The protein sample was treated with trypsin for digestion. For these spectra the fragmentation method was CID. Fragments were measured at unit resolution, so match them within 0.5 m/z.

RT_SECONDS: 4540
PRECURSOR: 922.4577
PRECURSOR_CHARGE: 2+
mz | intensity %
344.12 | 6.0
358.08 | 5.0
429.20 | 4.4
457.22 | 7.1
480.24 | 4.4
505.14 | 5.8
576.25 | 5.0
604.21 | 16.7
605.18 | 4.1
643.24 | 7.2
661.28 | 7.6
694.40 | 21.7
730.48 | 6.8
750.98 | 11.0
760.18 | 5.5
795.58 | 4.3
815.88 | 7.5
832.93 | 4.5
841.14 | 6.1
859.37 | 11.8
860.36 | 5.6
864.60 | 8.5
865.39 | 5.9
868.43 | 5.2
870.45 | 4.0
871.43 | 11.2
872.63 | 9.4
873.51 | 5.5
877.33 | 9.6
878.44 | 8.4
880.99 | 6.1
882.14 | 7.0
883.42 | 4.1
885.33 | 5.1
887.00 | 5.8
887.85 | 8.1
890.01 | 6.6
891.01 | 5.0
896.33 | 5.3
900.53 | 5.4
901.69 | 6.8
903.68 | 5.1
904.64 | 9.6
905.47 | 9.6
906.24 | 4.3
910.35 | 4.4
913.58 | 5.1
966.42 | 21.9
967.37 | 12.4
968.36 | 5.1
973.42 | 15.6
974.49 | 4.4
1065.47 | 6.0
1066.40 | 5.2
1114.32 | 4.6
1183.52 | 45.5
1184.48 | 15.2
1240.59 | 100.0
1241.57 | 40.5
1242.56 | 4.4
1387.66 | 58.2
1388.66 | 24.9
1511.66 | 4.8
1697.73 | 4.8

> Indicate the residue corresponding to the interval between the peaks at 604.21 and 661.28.
The two peaks differ by 57.07; this matches glycine (G), residue mass 57.02.

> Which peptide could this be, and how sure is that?
VDEIFGPINESYFSVK (99%)

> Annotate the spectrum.
344.12: b3, 429.20: a4, 457.22: b4, 480.24: y4, 576.25: a5, 604.21: b5, 605.18: b5 13C, 661.28: b6, 694.40: y12 2+, 750.98: y13 2+, 859.37: y7, 860.36: y7 13C, 871.43: b8, 913.58: precursor-H2O 2+, 973.42: y8, 974.49: y8 13C, 1183.52: y10, 1240.59: y11, 1241.57: y11 13C, 1387.66: y12, 1388.66: y12 13C, 1511.66: b13, 1697.73: b15

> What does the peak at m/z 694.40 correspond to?
The annotation at m/z 694.40 is y12 2+, which stands for the last 12 residues (FGPINESYFSVK), charge 2+.

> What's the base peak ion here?
At m/z 1240.59: y11, corresponding to the last 11 residues (GPINESYFSVK), charge 1+.

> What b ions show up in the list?
b3, b4, b5, b6, b8, b13 and b15.